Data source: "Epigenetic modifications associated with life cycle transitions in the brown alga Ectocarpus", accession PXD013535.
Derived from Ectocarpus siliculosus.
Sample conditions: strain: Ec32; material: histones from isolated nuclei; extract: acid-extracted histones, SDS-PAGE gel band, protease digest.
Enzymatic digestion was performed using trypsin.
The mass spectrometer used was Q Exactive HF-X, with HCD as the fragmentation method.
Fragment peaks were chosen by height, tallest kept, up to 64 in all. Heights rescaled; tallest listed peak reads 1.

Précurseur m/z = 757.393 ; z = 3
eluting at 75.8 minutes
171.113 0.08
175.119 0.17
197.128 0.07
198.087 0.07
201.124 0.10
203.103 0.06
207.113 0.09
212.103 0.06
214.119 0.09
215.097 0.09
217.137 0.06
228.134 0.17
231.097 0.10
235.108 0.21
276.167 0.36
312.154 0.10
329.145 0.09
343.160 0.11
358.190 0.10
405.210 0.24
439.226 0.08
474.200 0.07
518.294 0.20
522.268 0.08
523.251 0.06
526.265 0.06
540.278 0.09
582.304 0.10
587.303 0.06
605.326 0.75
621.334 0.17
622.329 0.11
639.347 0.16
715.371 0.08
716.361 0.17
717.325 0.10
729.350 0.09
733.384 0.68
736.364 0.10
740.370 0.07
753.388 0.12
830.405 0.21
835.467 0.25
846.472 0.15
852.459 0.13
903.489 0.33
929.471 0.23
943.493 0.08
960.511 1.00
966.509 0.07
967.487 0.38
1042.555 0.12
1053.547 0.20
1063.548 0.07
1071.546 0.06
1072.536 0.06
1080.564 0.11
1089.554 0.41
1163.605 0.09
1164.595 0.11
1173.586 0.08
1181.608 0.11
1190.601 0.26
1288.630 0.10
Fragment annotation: 175.119 -> y1 +R | 276.167 -> y2 +T | 405.210 -> y3 +E | 518.294 -> y4 +L | 605.326 -> y5 +S | 733.384 -> y6 +Q | 846.472 -> y7 +L | 903.489 -> y8 +G | 960.511 -> y9 +G | 1089.554 -> y10 +E | 1190.601 -> y11 +T | 171.113 -> b2 +LG | 228.134 -> b3 +G | 439.226 -> b5 +PN | 540.278 -> b6 +T | 639.347 -> b7 +V | 753.388 -> b8 +N | 852.459 -> b9 +V | 967.487 -> b10 +D | 1080.564 -> b11 +L | 1181.608 -> b12 +T | 715.371 -> y6-H2O | 716.361 -> y6-NH3 | 358.190 -> y6-H2O++ | 943.493 -> y9-NH3 | 1071.546 -> y10-H2O | 1072.536 -> y10-NH3 | 522.268 -> b6-H2O | 523.251 -> b6-NH3 | 621.334 -> b7-H2O | 736.364 -> b8-NH3 | 1063.548 -> b11-NH3 | 1163.605 -> b12-H2O | 1164.595 -> b12-NH3 | 201.124 -> int(TV) | 203.103 -> int(TE-CO) | 212.103 -> int(PN) | 214.119 -> int(VN) | 231.097 -> int(TE) | 329.145 -> int(NVD) | 526.265 -> int(PNTVN)
Sequence: LGGPNTVNVDLTEGGLQSLETR
Match probability: 99%
Formula: C95H160N28O36
Calculated mass: 2269.1550 Da
Intensity explained: 74%
Cleavages seen: 19 of 21
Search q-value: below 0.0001
Neutral mass: 2269.157 Da
Probably mixed in: INDMLVIEYYSR (2+, m/z 758.38): 343.160 -> b3 | 474.200 -> b4 | 717.325 -> y5 | 830.405 -> y6 | 929.471 -> y7 | 1042.555 -> y8 | 1288.630 -> y10